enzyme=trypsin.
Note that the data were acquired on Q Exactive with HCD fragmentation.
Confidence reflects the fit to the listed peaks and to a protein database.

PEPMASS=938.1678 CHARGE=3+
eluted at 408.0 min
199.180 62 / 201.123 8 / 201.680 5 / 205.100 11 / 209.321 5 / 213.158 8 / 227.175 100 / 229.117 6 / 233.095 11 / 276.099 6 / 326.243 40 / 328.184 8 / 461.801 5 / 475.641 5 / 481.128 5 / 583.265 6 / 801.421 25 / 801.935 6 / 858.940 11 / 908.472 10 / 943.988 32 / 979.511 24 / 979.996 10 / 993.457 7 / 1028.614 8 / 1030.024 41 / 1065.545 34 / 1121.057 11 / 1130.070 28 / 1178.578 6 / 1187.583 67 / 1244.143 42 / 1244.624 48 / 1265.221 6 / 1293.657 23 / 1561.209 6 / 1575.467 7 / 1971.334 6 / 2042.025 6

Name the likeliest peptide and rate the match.
ILVLDEATAAVDLETDDLIQETIRR
ID confidence: very strong, 99%

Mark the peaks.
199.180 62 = a2 / 201.123 8 = internal LD-28 / 201.680 5 = unassigned / 205.100 11 = unassigned / 209.321 5 = unassigned / 213.158 8 = internal LV / 227.175 100 = b2 / 229.117 6 = internal LD / 233.095 11 = unassigned / 276.099 6 = unassigned / 326.243 40 = b3 / 328.184 8 = internal VLD / 461.801 5 = unassigned / 475.641 5 = unassigned / 481.128 5 = unassigned / 583.265 6 = unassigned / 801.421 25 = y13^2+ / 801.935 6 = unassigned / 858.940 11 = y14^2+ / 908.472 10 = y15^2+ / 943.988 32 = y16^2+ / 979.511 24 = y17^2+ / 979.996 10 = unassigned / 993.457 7 = unassigned / 1028.614 8 = y8 / 1030.024 41 = y18^2+ / 1065.545 34 = y19^2+ / 1121.057 11 = y20-18^2+ / 1130.070 28 = y20^2+ / 1178.578 6 = y21-18^2+ / 1187.583 67 = y21^2+ / 1244.143 42 = y22^2+ / 1244.624 48 = unassigned / 1265.221 6 = unassigned / 1293.657 23 = y23^2+ / 1561.209 6 = unassigned / 1575.467 7 = unassigned / 1971.334 6 = unassigned / 2042.025 6 = y18-17

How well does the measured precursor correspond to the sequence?
The error is -1.8 ppm relative to the theoretical m/z of 938.1695.

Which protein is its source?
Uncharacterized protein (TRIADDRAFT_60846, B3S9B5, Trichoplax adhaerens), residues 1260 to 1284.

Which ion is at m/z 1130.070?
The peak at m/z 1130.070 is y20^2+: the last 20 residues (EATAAVDLETDDLIQETIRR), charge 2+.

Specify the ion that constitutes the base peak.
Ion b2 is the peak at m/z 227.175: the first 2 residues (IL), charge 1+.